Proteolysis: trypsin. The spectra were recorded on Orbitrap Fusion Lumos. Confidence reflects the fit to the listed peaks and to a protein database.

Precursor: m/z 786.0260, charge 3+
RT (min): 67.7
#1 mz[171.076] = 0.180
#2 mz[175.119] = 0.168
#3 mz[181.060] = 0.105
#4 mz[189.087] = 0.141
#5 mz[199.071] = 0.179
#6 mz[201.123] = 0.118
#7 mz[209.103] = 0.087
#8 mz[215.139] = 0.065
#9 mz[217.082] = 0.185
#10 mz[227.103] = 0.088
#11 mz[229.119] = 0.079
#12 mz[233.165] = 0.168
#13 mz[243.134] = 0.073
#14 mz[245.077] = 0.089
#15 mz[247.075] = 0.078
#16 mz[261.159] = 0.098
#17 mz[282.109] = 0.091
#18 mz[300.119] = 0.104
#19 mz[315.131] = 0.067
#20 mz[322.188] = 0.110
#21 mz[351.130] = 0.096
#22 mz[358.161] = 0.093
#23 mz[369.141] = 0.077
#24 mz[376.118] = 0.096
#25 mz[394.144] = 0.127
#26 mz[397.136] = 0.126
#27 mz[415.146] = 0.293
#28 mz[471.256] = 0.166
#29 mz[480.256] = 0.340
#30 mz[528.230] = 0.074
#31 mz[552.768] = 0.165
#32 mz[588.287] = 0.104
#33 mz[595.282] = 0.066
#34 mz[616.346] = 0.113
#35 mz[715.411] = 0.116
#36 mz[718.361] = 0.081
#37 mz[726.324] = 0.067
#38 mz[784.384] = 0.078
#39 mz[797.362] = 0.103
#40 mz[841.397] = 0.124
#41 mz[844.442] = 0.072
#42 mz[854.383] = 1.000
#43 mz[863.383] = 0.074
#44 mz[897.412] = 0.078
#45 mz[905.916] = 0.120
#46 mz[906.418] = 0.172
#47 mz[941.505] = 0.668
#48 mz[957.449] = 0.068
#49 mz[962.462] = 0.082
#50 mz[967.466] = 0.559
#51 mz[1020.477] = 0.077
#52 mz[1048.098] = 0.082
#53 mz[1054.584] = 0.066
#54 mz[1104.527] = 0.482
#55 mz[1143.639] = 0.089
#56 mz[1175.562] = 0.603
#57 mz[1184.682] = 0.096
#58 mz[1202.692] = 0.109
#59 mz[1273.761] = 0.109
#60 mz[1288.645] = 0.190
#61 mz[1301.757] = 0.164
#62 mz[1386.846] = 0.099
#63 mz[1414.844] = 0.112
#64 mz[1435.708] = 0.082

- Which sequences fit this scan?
  * ESTDLEDMFIAHIGAMDSFAR, 0.99

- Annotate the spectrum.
  175.119 = y1, 189.087 = a2, 199.071 = b2-H2O, 201.123 = internal DL-CO, 209.103 = internal AH, 215.139 = internal LE-CO, 217.082 = b2, 229.119 = internal DL, 233.165 = internal FI-CO, 243.134 = internal LE, 245.077 = internal ED, 247.075 = internal DM, 261.159 = internal FI, 300.119 = b3-H2O, 322.188 = internal IAH, 358.161 = internal DLE, 376.118 = internal EDM, 394.144 = internal DMF, 415.146 = b4-H2O, 480.256 = y4, 528.230 = b5-H2O, 552.768 = y10^2, 588.287 = y11^2, 595.282 = y5, 718.361 = y13^2, 726.324 = y6, 797.362 = y7, 841.397 = y15^2, 854.383 = y8, 905.916 = y16^2, 906.418 = y16^2+i, 962.462 = y17^2, 967.466 = y9, 1104.527 = y10, 1175.562 = y11, 1288.645 = y12, 1435.708 = y13

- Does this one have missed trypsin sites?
  Missed sites: 0.

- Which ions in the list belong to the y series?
  y1, y4, y5, y6, y7, y8, y9, y10, y11, y12, y13, y15, y16 and y17.

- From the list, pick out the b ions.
  b2.

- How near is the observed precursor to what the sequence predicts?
  Against the calculated m/z of 786.0243, the error is +2.1 ppm.